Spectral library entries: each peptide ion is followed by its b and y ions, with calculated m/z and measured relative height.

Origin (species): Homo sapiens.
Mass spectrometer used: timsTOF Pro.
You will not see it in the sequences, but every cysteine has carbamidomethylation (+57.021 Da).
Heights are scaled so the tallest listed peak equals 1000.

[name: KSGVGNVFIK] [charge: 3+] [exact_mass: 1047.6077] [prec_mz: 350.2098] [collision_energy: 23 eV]
# mz, Height, ion
260.1969, 635, y(2)
372.2242, 952, b(4)
407.2653, 341, y(3)
417.2476, 286, y(8)(2+)
429.2456, 1000, b(5)
506.3337, 881, y(4)
543.2885, 365, b(6)
620.3766, 476, y(5)
642.3569, 151, b(7)
677.3981, 294, y(6)
$$$$

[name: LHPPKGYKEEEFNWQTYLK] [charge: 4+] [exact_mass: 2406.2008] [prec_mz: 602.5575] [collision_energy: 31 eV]
# mz, Height, ion
251.1503, 291, b(2)
260.1969, 378, y(2)
423.2602, 662, y(3)
461.2689, 583, b(8)(2+)
524.3079, 914, y(4)
550.2822, 590, y(8)(2+)
652.3665, 1000, y(5)
654.8328, 527, b(11)(2+)
785.3884, 811, b(13)(2+)
838.4457, 252, y(6)
917.9360, 496, y(14)(2+)
942.4574, 583, b(15)(2+)
952.4887, 394, y(7)
992.9813, 630, b(16)(2+)
$$$$

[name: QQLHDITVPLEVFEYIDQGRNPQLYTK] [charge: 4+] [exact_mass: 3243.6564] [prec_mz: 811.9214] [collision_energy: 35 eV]
# mz, Height, ion
370.2085, 658, b(3)
411.2238, 513, y(3)
468.2509, 646, b(8)(2+)
524.3079, 557, y(4)
622.2944, 437, b(5)
637.8406, 570, b(11)(2+)
660.3387, 829, y(11)(2+)
687.3748, 437, b(12)(2+)
716.8808, 494, y(12)(2+)
735.3784, 285, b(6)
749.4192, 462, y(6)
798.4125, 525, y(13)(2+)
836.4261, 722, b(7)
862.9338, 715, y(14)(2+)
863.4622, 468, y(7)
935.4945, 601, b(8)
936.4680, 576, y(15)(2+)
986.0021, 583, y(16)(2+)
1050.5234, 551, y(17)(2+)
1085.0468, 316, b(18)(2+)
1107.0656, 1000, y(18)(2+)
1145.6313, 494, b(10)
1155.5919, 544, y(19)(2+)
1274.6740, 519, b(11)
$$$$

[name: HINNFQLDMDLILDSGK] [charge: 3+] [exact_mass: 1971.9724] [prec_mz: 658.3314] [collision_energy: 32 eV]
# mz, Height, ion
291.1663, 532, y(3)
377.6852, 981, b(6)(2+)
406.1932, 872, y(4)
479.2361, 908, b(4)
519.2773, 284, y(5)
626.3045, 853, b(5)
632.3614, 688, y(6)
674.3448, 862, y(12)(2+)
745.4454, 688, y(7)
754.3631, 440, b(6)
860.4724, 651, y(8)
867.4471, 899, b(7)
982.4741, 1000, b(8)
1228.5415, 312, b(10)
$$$$

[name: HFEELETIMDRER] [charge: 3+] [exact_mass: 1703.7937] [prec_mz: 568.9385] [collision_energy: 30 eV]
# mz, Height, ion
230.6350, 772, y(3)(2+)
285.1346, 479, b(2)
460.2627, 1000, y(3)
460.7346, 421, y(7)(2+)
525.2559, 456, y(8)(2+)
543.2198, 807, b(4)
575.2896, 380, y(4)
581.7979, 825, y(9)(2+)
623.2764, 713, b(10)(2+)
646.3192, 591, y(10)(2+)
656.3038, 357, b(5)
706.3301, 64, y(5)
710.8405, 737, y(11)(2+)
784.3747, 813, y(12)(2+)
785.3464, 462, b(6)
886.3941, 409, b(7)
$$$$

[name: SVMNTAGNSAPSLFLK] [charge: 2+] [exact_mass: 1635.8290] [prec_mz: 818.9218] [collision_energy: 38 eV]
# mz, Height, ion
318.1482, 927, b(3)
407.2653, 523, y(3)
432.1911, 917, b(4)
520.3494, 826, y(4)
533.2388, 725, b(5)
604.2759, 707, b(6)
661.2974, 495, b(7)
704.4341, 927, y(6)
775.3403, 349, b(8)
775.4713, 1000, y(7)
862.3723, 725, b(9)
862.5033, 844, y(8)
933.4095, 422, b(10)
976.5462, 596, y(9)
1033.5676, 413, y(10)
1104.6047, 413, y(11)
1205.6525, 550, y(12)
$$$$

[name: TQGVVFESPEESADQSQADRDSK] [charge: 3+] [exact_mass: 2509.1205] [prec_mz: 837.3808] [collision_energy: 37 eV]
# mz, Height, ion
230.1135, 885, b(2)
287.1350, 466, b(3)
386.2034, 969, b(4)
485.2718, 473, b(5)
505.2729, 351, y(4)
610.7787, 496, y(11)(2+)
620.2998, 786, y(5)
632.3402, 267, b(6)
783.3373, 435, y(14)(2+)
819.3955, 740, y(7)
875.3798, 1000, y(16)(2+)
939.9010, 496, y(17)(2+)
1013.4352, 496, y(18)(2+)
1034.4861, 382, y(9)
1062.9695, 595, y(19)(2+)
1112.5037, 740, y(20)(2+)
1141.0144, 656, y(21)(2+)
1149.5131, 481, y(10)
1220.5502, 191, y(11)
1307.5822, 481, y(12)
$$$$

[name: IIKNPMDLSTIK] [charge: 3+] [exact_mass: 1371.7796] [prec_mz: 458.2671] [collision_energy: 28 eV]
# mz, Height, ion
260.1969, 389, y(2)
448.2766, 1000, y(4)
452.7440, 809, y(8)(2+)
469.3133, 519, b(4)
561.3607, 466, y(5)
566.3661, 603, b(5)
676.3876, 580, y(6)
807.4280, 489, y(7)
904.4808, 527, y(8)
1018.5237, 580, y(9)
$$$$

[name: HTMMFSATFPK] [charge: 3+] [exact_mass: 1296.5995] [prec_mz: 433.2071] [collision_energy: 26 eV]
# mz, Height, ion
239.1139, 536, b(2)
244.1656, 875, y(2)
370.1544, 634, b(3)
391.2340, 759, y(3)
492.2816, 875, y(4)
501.1948, 991, b(4)
563.3188, 688, y(5)
648.2632, 786, b(5)
650.3508, 1000, y(6)
735.2953, 509, b(6)
797.4192, 509, y(7)
$$$$

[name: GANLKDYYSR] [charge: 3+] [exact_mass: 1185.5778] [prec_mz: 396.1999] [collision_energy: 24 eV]
# mz, Height, ion
262.1510, 215, y(2)
416.2034, 272, y(6)(2+)
425.2143, 373, y(3)
472.7455, 658, y(7)(2+)
484.2878, 281, b(5)
529.7669, 241, y(8)(2+)
565.2855, 298, y(9)(2+)
588.2776, 1000, y(4)
599.3148, 193, b(6)
703.3046, 908, y(5)
831.3995, 412, y(6)
$$$$